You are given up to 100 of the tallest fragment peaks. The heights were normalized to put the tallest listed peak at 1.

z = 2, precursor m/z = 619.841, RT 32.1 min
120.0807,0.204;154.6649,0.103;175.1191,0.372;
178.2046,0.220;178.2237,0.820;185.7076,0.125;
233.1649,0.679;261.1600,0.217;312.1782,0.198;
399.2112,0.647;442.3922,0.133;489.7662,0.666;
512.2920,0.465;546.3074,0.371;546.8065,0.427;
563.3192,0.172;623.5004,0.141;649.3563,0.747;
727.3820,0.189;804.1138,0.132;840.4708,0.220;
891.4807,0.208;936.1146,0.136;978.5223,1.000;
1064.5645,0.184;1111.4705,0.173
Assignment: FLSK[GG]HISHR (prob. 99%)
PTMs: a diglycine remnant of ubiquitin on K4
Molecular formula: C55H87N19O14
Calculated monoisotopic mass: 1237.6680 Da
Intensity explained: 74%
Bonds covered: 7 of 8
From protein: Lysophospholipase D GDPD1 (GDPD1, Q8N9F7)
Protein positions: 38-46
Order not shown by the fragments: S3-K4
Ion assignments:
978.5223	y7
649.3563	y5
233.1649	a2
489.7662	y7^2
399.2112	y3
512.2920	y4
546.8065	y8^2 isotope
175.1191	y1
546.3074	y8^2
840.4708	b6
261.1600	b2
120.0807	imm. F
312.1782	y2
727.3820	b5
1064.5645	b8

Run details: The origin of the sample is Homo sapiens. Sample conditions: strain: HEK293T; material: cells; genotype: mysterin RZ finger mutant (H4509A) overexpression; extract: K-ε-GG ubiquitin remnant peptide enrichment. Proteins were proteolysed with trypsin. Setup: Orbitrap Fusion Lumos, HCD.